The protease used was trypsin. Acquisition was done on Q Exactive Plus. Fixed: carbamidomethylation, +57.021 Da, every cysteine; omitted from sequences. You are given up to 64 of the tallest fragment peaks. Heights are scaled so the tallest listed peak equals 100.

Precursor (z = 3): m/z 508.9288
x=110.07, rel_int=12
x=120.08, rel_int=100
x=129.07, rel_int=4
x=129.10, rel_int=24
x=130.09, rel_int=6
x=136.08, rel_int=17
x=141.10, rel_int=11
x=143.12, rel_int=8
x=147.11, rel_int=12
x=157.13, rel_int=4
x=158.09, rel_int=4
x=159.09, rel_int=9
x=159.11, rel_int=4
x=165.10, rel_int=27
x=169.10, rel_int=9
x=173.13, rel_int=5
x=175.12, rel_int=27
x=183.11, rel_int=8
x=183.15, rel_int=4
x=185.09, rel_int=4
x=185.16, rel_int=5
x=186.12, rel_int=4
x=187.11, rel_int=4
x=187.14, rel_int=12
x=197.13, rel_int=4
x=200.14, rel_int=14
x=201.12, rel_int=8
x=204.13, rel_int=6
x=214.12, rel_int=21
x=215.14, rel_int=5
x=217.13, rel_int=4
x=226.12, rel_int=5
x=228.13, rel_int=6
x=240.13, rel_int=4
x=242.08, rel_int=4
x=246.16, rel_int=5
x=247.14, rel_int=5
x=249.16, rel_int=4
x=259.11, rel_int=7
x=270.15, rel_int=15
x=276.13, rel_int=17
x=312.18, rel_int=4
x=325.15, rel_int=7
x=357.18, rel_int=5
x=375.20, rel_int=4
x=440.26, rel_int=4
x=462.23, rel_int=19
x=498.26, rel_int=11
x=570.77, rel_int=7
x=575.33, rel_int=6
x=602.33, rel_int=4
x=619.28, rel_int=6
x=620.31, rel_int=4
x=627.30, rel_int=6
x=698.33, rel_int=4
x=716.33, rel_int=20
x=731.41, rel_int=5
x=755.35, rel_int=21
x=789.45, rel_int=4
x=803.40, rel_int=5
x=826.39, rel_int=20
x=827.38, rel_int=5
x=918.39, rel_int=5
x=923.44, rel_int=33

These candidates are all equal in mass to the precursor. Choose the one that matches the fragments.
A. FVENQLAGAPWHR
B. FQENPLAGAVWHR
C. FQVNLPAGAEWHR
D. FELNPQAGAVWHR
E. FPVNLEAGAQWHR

Option C. Matched b and y fragment ions: 4 for A, 4 for B, 12 for C, 3 for D and 3 for E.

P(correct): 99%
Annotation: immonium H at 110.07, immonium F at 120.08, AG internal at 129.07, PA-CO internal at 141.10, y1-NH3 at 158.09, immonium W at 159.09, PA internal at 169.10, y1 at 175.12, VN-CO internal at 186.12, QV-CO internal at 200.14, VN internal at 214.12, PAG internal at 226.12, QV internal at 228.13, b2-NH3 at 259.11, b2 at 276.13, y2 at 312.18, b3 at 375.20, y8^2+ at 462.23, y3 at 498.26, b5 at 602.33, y4 at 627.30, y5 at 698.33, y6 at 755.35, y7 at 826.39, y8 at 923.44